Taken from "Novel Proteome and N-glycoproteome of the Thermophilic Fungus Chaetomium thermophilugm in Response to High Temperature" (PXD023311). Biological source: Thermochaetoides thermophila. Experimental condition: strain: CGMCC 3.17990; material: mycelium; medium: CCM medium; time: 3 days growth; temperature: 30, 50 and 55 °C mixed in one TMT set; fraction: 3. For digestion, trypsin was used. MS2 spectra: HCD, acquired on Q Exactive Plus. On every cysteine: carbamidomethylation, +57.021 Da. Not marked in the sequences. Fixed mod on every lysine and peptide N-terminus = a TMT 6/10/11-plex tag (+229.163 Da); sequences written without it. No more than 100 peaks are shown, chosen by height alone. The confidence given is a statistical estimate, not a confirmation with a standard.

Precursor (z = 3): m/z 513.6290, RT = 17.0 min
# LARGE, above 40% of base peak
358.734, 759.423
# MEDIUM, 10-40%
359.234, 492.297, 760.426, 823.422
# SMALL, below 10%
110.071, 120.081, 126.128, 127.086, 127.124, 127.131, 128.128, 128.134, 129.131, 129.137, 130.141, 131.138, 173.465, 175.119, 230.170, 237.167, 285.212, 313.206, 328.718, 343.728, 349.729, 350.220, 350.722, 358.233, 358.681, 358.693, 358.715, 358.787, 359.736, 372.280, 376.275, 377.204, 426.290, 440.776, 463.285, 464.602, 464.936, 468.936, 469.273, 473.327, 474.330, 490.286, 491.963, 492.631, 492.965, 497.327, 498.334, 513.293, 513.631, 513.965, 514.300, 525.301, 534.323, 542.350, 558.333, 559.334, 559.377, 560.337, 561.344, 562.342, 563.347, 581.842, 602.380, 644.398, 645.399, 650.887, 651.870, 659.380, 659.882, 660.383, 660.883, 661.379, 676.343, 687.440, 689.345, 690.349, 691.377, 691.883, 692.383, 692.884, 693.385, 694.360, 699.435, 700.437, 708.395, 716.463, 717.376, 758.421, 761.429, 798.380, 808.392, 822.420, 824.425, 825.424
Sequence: M[Oxidation]LAFDPSKR
Confidence in the match: probable
Modified residues: oxidation on M1; Chemical formula: C63[13C]8H117N15[15N]2O18S; Calculated mass: 1537.8692 Da; Bonds covered: 5 of 8; Protein's organism: Chaetomium thermophilum; Order not shown by the fragments: A3-F4, P6-K8
Assigned peaks:
175.119: y1 +R
716.463: y4 +PSK
358.734: y4^2+
525.301: y7^2+ +AFD
581.842: y8^2+ +L
377.204: b1 +M[Oxidation]
490.286: b2 +L
708.395: b4 +AF
823.422: b5 +D
602.380: y3-NH3
699.435: y4-NH3
349.729: y4-H2O^2+
350.220: y4-NH3^2+
426.290: b2-CH4SO
497.327: b3-CH4SO
644.398: b4-CH4SO
759.423: b5-CH4SO
492.297: precursor-CH4SO^3+
513.631: precursor^3+
542.350: internal PSK
120.081: immonium F
230.170: tag ion
126.128: tag reporter
127.124: tag reporter
127.131: tag reporter
128.128: tag reporter
128.134: tag reporter
129.131: tag reporter
129.137: tag reporter
130.141: tag reporter
131.138: tag reporter
350.722: y4-NH3^2+ M+1
359.234: y4^2+ M+1
359.736: y4^2+ M+2
492.631: precursor-CH4SO^3+ M+1
492.965: precursor-CH4SO^3+ M+2
498.334: b3-CH4SO M+1
513.965: precursor^3+ M+1
514.300: precursor^3+ M+2
645.399: b4-CH4SO M+1
700.437: y4-NH3 M+1
760.426: b5-CH4SO M+1
761.429: b5-CH4SO M+2
824.425: b5 M+1
825.424: b5 M+2